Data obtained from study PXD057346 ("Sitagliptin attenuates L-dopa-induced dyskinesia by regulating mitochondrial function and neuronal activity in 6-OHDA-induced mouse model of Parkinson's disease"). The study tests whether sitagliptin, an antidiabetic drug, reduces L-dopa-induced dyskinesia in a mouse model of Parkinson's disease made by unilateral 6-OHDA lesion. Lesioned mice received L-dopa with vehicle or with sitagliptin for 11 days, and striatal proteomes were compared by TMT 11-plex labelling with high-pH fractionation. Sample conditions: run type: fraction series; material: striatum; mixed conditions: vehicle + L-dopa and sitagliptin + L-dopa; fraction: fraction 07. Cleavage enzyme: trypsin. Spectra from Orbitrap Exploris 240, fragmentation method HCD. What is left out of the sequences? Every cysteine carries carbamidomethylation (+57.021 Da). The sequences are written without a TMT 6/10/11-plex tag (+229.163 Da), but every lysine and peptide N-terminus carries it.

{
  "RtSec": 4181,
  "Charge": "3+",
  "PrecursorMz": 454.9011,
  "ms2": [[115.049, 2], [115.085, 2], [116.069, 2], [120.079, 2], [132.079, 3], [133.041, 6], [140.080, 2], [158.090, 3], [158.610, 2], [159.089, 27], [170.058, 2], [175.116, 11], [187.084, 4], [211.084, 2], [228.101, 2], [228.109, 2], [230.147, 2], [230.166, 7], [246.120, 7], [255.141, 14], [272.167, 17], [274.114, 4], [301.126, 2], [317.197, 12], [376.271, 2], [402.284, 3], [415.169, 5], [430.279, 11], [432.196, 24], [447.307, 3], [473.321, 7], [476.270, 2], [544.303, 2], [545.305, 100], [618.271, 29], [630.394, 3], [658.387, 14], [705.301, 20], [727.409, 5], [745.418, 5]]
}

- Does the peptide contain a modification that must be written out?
  No.

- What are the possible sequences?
  1) SLDLSWCPR - firm, 99%

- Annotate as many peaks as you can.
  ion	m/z
y(1)	175.116
y(2)	272.167
y(3)	432.196
y(4)	618.271
y(5)	705.301
b(1)	317.197
b(2)	430.279
b(3)	545.305
b(4)	658.387
b(5)	745.418
y(1)-NH3	158.090
y(2)-NH3	255.141
y(3)-NH3	415.169
y(4)-NH3^2	301.126
b(5)-H2O	727.409
a(2)	402.284
a(4)	630.394
int(SW-CO)	246.120
int(SW)	274.114
Imm-C(cam)	133.041
Imm-W	159.089
intact tag	230.166

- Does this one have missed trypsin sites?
  None.

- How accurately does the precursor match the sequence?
  The calculated m/z is 454.9061, so the error is -11.0 ppm.